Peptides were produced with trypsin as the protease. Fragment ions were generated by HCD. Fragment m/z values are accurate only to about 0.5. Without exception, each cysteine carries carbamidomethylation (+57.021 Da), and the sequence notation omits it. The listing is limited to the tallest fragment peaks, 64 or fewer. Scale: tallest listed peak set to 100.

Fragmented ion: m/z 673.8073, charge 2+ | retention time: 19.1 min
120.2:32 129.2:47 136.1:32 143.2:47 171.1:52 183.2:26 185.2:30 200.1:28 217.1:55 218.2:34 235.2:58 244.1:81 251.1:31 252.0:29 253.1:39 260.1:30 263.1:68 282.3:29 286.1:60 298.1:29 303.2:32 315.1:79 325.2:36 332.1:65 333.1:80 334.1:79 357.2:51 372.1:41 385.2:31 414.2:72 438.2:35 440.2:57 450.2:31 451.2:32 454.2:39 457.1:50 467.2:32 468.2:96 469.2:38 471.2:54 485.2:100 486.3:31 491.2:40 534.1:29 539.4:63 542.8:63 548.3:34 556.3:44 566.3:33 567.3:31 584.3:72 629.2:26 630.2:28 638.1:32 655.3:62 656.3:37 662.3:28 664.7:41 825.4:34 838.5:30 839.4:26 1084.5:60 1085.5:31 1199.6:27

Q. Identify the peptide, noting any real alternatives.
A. FDSGDYNMAKAK [firm]

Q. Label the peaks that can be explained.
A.
Y immonium	136.1
y2-18	200.1
a2	235.2
b2	263.1
b3-18 or y6(2+)	332.1
y10(2+)	542.8
y5	548.3
y6	662.3
prec-18(2+)	664.7
y7	825.4
y10	1084.5
y10 isotope	1085.5
y11	1199.6

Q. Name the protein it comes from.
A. Alpha-endosulfine (ENSA, P68211), residues 65 to 76 (shared; other genes: 4).

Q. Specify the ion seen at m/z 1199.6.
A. The peak at m/z 1199.6 comes from y11, that is, the last 11 residues (DSGDYNMAKAK), charge 1+.

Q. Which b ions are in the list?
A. b2.

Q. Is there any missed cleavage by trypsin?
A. Yes: after K10 (1 in all).